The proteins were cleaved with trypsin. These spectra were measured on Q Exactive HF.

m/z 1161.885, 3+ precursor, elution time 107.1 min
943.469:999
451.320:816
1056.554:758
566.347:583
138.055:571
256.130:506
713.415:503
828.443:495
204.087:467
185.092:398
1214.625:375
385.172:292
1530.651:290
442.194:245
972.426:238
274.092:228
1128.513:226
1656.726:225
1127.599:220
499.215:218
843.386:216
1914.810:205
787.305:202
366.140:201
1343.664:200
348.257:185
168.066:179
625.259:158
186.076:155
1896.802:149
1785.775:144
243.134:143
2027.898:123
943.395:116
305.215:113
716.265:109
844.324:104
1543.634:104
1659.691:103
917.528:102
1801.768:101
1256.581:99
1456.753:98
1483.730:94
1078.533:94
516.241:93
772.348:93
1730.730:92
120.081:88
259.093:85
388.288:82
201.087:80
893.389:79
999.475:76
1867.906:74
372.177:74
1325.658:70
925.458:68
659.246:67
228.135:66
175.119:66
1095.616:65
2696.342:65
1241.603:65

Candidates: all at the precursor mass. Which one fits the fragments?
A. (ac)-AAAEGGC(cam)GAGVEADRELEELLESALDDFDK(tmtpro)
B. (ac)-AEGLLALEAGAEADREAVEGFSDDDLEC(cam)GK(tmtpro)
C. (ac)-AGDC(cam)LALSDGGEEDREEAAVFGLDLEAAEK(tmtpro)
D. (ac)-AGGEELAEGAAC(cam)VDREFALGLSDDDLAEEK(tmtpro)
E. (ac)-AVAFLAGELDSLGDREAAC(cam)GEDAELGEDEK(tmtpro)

A, which is (ac)-AAAEGGC(cam)GAGVEADRELEELLESALDDFDK(tmtpro).

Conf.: confident, 99%
Annotation: 943.47 -> y5, 451.32 -> y1, 1056.55 -> y6, 566.35 -> y2, 256.13 -> b3, 713.42 -> y3, 828.44 -> y4, 185.09 -> b2, 1214.63 -> y8, 385.17 -> b4, 442.19 -> b5, 1656.73 -> b17, 1127.60 -> y7, 499.22 -> b6, 1914.81 -> b19, 787.31 -> b9, 1343.66 -> y9, 1896.80 -> b19-18, 1785.78 -> b18, 243.13 -> int(EL), 2027.90 -> b20, 943.40 -> b11, 305.22 -> tag ion, 716.27 -> b8, 844.32 -> b10, 1543.63 -> b16, 1456.75 -> y10, 120.08 -> F immonium, 259.09 -> int(EE), 201.09 -> int(AE), 893.39 -> b18^2, 372.18 -> int(ELE), 1325.66 -> y9-18, 925.46 -> y5-18, 659.25 -> b7, 228.14 -> a3